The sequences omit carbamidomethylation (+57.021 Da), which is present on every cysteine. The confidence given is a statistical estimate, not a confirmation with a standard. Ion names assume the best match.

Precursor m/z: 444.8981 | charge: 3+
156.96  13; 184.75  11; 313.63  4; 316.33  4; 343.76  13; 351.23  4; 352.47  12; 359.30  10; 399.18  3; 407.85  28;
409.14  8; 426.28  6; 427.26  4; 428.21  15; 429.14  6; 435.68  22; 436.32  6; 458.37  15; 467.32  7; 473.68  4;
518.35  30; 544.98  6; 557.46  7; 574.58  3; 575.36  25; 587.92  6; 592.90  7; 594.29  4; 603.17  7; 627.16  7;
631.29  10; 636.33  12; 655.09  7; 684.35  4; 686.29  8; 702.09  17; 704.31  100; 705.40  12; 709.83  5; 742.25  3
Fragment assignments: b9-H2O^2 (399.18); y5 (518.35); y12^2 (587.92); b7 (603.17); y6 (631.29); b8-H2O (684.35); b8 (702.09)
Sequence: SAGTSAQVLGQEGK, very likely, 90%
Chemical formula: C54H93N17O22 | Intensity explained: 16% | Bonds covered: 4 of 13 | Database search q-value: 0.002 | Protein match: Large ribosomal subunit protein uL2 (rplB, A0A2T5IPC1) | Taxon: Trichococcus patagoniensis | Precursor neutral mass: 1331.672 Da

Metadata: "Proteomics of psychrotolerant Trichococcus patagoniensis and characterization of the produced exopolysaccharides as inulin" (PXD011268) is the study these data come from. The sample under study is from Trichococcus patagoniensis. The sample: strain: DSM 18806T; material: cells; treatment: growth at 30 °C; extract: French press lysate, in-gel tryptic digest; fraction: gel slice c. Cleaved with trypsin. These are CID spectra acquired on LTQ Orbitrap. Expect fragment mass errors of up to 0.5 m/z.